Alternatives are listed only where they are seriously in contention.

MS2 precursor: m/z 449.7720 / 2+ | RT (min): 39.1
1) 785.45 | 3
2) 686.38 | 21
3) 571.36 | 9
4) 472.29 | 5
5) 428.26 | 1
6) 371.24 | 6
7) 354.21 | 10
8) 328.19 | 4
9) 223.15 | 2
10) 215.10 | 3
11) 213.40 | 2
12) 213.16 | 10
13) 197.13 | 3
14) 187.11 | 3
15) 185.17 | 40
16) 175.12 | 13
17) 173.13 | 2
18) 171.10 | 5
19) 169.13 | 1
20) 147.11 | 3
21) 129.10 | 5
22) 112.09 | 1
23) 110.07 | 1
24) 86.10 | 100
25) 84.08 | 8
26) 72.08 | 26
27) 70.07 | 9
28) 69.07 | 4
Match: IVDVTPVR
How sure: confident
Calculated mass: 897.5284 Da; Explained intensity: 90%; Bond coverage: 6 of 7; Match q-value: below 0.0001; Measured neutral mass: 897.529 Da; Order taken from the database: P6-V7
Interpreted peaks: 70.07 [imm. P] | 72.08 [imm. V] | 86.10 [imm. L/I] | 112.09 [imm. R-NH3] | 169.13 [internal PV-CO] | 175.12 [y1] | 185.17 [a2] | 187.11 [internal VD-CO] | 197.13 [internal PV] | 213.16 [b2] | 215.10 [internal VD] | 328.19 [b3] | 354.21 [y3-NH3] | 371.24 [y3] | 472.29 [y4] | 571.36 [y5] | 686.38 [y6] | 785.45 [y7]

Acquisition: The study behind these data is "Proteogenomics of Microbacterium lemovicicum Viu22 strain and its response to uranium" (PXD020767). This one is from Microbacterium sp. LEw-1055. The sample: strain: Viu22. Proteins were digested with trypsin. Data acquired on Q Exactive HF.